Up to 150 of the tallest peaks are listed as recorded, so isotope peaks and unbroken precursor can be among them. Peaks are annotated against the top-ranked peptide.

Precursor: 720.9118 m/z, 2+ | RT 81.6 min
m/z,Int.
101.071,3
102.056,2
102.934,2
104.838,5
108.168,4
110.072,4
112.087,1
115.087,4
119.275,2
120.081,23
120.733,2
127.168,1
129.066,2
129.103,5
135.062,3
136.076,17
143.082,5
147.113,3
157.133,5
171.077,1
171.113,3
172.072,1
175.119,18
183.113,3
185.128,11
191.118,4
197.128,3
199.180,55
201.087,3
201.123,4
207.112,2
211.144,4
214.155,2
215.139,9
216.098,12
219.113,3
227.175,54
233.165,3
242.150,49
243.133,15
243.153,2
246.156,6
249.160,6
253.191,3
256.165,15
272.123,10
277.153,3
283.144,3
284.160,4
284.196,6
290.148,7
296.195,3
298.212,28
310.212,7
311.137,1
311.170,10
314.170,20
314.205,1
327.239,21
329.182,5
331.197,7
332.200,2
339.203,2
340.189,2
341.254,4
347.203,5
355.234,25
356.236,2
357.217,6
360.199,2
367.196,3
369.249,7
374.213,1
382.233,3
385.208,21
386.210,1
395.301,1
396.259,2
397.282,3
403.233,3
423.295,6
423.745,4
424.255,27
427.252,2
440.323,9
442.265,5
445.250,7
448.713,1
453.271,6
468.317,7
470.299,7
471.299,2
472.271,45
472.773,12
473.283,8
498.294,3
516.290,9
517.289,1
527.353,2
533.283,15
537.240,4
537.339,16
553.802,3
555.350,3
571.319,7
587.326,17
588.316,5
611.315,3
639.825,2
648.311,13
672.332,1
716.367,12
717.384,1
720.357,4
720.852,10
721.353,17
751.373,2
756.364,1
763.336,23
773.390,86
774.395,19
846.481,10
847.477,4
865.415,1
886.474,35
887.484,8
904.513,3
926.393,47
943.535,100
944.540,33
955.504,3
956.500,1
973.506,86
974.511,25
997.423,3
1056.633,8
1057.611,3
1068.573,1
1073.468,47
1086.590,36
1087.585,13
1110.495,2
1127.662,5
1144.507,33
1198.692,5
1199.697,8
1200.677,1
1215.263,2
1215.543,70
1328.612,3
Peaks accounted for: 101.071 [a2], 102.056 [Imm-E], 112.087 [Imm-R-17], 129.066 [b2], 175.119 [y1], 214.155 [a3], 242.150 [b3], 243.153 [b3 iso1], 246.156 [y2], 272.123 [int(EAA)], 284.196 [int(GLL)], 296.195 [int(LLS-18)], 314.205 [int(LLS)], 327.239 [a4], 355.234 [b4], 356.236 [b4 iso1], 374.213 [y3], 397.282 [int(GLLL)], 440.323 [a5], 445.250 [y4], 468.317 [b5], 516.290 [y5], 517.289 [y5 iso1], 527.353 [a6], 537.339 [b6-18], 555.350 [b6], 587.326 [y6], 716.367 [y7], 756.364 [y8-17], 773.390 [y8], 774.395 [y8 iso1], 886.474 [y9], 887.484 [y9 iso1], 955.504 [y10-18], 956.500 [y10-18 iso1], 973.506 [y10], 974.511 [y10 iso1], 1068.573 [y11-18], 1086.590 [y11], 1087.585 [y11 iso1]
First choice: AGLLLSIGEAAAQAR [0.99]
Formula: C62H109N19O20 | Precursor mass error: -0.4 ppm | Share of listed intensity explained: 34% | Bond coverage: 13 of 14 | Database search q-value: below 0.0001 | Measured neutral mass: 1439.809 Da
Likely interfering peptide: LLAAFYDDWTAR [z=2] - 227.175 [b2], 298.212 [b3], 347.203 [y3], 369.249 [b4], 533.283 [y4], 648.311 [y5], 763.336 [y6], 1073.468 [y8], 1144.507 [y9], 1215.543 [y10]

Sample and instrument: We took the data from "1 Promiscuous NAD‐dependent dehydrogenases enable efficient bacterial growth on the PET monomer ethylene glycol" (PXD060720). The sample was obtained from Paracoccus denitrificans SD1. Cell pellets lysed in detergent with heat and sonication, reduced (TCEP), alkylated (iodoacetamide), SP3 cleanup and tryptic digest, C18 desalting; nanoLC C18 reversed-phase, Orbitrap, data-independent acquisition. Conditions of this sample: material: cells. The digest was prepared with trypsin. The spectra come from Orbitrap Exploris 480, and fragmentation was by HCD.